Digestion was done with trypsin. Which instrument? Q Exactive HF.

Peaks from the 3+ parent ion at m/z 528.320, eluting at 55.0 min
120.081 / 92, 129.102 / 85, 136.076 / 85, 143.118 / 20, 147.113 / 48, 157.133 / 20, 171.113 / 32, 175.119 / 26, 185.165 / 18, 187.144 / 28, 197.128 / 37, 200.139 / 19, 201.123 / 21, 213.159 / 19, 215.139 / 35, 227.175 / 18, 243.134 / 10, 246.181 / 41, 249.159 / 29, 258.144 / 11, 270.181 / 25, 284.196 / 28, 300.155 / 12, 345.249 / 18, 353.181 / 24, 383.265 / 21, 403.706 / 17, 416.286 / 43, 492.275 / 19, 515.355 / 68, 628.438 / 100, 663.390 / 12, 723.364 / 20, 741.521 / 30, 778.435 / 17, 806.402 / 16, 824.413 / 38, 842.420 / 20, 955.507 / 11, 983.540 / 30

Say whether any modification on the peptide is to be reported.
No, none.

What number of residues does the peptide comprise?
Length: 16 residues.

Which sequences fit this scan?
VPTPTGSTTILVAVVK (prob. 99%)

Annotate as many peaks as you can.
147.113 y1, 246.181 y2, 345.249 y3, 416.286 y4, 515.355 y5, 628.438 y6, 741.521 y7, 197.128 b2, 842.420 b9, 955.507 b10, 129.102 y1-H2O, 723.364 b8-H2O, 824.413 b9-H2O, 270.181 a3, 284.196 internal LVA, 300.155 internal TPT, 383.265 internal LVAV

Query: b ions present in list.
b2, b9 and b10.